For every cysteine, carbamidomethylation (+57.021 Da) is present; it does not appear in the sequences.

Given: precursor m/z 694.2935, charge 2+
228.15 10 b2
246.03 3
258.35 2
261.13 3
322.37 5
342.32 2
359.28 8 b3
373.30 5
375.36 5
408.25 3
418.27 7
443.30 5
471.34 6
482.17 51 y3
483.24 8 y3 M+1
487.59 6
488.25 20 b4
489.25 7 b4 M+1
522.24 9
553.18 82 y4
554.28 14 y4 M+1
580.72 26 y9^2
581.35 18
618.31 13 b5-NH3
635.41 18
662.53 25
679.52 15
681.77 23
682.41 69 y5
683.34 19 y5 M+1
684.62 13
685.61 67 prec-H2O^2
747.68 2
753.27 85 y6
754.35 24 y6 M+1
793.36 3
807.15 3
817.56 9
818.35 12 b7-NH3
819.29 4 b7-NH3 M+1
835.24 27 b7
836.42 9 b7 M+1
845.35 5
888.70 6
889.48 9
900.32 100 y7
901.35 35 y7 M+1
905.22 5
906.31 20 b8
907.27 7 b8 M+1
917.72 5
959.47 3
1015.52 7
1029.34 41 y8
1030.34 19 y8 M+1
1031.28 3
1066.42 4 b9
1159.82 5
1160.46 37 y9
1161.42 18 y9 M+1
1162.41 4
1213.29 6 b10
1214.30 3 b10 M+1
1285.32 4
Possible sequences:
* INMEFAEACM[+15.9949]R [near certain, 99%]
PTMs: oxidation on M10; Chemical formula: C56H90N16O19S3; Monoisotopic mass: 1386.5730 Da; Error: -0.4 ppm; Intensity explained: 78%; Bonds covered: 9 of 10; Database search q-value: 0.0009; Protein match: CO2 hydration protein (L3556_11740, A0ABT6F194); Location: 136-146; Order not shown by the fragments: I1-N2

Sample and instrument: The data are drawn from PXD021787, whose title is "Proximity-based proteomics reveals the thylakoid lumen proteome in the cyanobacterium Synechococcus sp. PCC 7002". Species in the dataset: Synechococcus sp. and Picosynechococcus sp. PCC 7002. Sample conditions: strain: PCC 7002; material: cells; medium: A+ medium, 37 °C, continuous light; treatment: biotin-phenol 2.5 mM 30 min then H2O2 10 mM 1 min (APEX2 labelling); extract: streptavidin enrichment of biotinylated proteins, on-bead trypsin digest. Digestion: trypsin. The experiment used Q Exactive HF-X as its mass spectrometer. Fragment tolerance: 0.5 m/z.